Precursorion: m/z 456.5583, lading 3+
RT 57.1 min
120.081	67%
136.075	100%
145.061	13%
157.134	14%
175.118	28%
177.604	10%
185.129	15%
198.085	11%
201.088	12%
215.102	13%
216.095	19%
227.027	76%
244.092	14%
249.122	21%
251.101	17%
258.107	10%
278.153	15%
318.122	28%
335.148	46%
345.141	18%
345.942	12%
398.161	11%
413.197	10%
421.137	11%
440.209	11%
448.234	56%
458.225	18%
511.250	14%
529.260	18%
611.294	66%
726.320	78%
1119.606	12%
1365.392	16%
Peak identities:
imm. Y: 136.075
y5: 726.320
y4: 611.294
y3: 448.234
y2: 335.148
y1: 175.118
y2-NH3: 318.122
b3: 216.095
b6: 529.260
b4: 345.141
b5: 458.225
int LA: 185.129
int LA-CO: 157.134
b6-H2O: 511.250
b2: 145.061
int AE: 201.088
b5-H2O: 440.209
b3-H2O: 198.085
int GAE: 258.107
Top candidate: SGAELALDYLC(+57.02)R
P(correct): 99%
Close rivals: n/a
Theoretical neutral mass: 1366.6551 Da; Mass error: -1.5 ppm; Backbone bonds with an ion: 10 of 11; Protein match: Protein cholesin (CHLSN, Q9BRJ6); Protein positions: 97-108; Precursor neutral mass: 1366.653 Da; Order not shown by the fragments: S1-G2

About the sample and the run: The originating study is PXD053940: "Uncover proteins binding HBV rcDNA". The sample originates from Homo sapiens. Sample details: strain: HepG2-NTCP-K7; material: cell extract; time: 5 min; extract: streptavidin bead pull-down, urea elution. Proteolysis was carried out with trypsin. Recorded with HCD fragmentation (instrument: Orbitrap Exploris 480).